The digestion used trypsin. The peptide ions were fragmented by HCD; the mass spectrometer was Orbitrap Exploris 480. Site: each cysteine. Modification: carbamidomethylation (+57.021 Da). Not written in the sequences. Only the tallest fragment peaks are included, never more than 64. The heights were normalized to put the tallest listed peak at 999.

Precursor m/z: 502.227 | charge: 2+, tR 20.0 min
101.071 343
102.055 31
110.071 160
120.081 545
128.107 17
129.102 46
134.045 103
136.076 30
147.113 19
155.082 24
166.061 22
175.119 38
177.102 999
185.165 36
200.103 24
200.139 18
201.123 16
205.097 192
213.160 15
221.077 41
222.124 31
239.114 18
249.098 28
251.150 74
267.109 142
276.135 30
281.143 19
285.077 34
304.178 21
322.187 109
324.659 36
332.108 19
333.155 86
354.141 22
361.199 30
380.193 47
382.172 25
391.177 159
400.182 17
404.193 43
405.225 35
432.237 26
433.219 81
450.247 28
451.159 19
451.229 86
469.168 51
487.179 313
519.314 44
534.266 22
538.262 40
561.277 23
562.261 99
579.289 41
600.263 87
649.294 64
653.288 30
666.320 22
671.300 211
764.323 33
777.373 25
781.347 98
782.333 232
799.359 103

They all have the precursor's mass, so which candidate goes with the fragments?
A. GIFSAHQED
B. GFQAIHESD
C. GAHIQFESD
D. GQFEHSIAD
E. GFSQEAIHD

(B)

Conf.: high, 99%
Marked peaks:
| m/z | ion |
|---|---|
| 101.071 | Imm-Q |
| 102.055 | Imm-E |
| 110.071 | Imm-H |
| 120.081 | Imm-F |
| 134.045 | y1 |
| 177.102 | a2 |
| 200.103 | QA internal |
| 205.097 | b2 |
| 221.077 | y2 |
| 239.114 | HE-CO internal |
| 249.098 | HE-H2O internal |
| 251.150 | IH internal |
| 267.109 | HE internal |
| 276.135 | FQ internal |
| 322.187 | AIH internal |
| 332.108 | y3-H2O |
| 333.155 | b3 |
| 354.141 | HES internal |
| 380.193 | IHE internal |
| 391.177 | y7-H2O++ |
| 400.182 | y7++ |
| 404.193 | b4 |
| 450.247 | QAIH internal |
| 451.229 | AIHE internal |
| 469.168 | y4-H2O |
| 487.179 | y4 |
| 600.263 | y5 |
| 653.288 | y6-H2O |
| 671.300 | y6 |
| 781.347 | y7-H2O |
| 782.333 | y7-NH3 |
| 799.359 | y7 |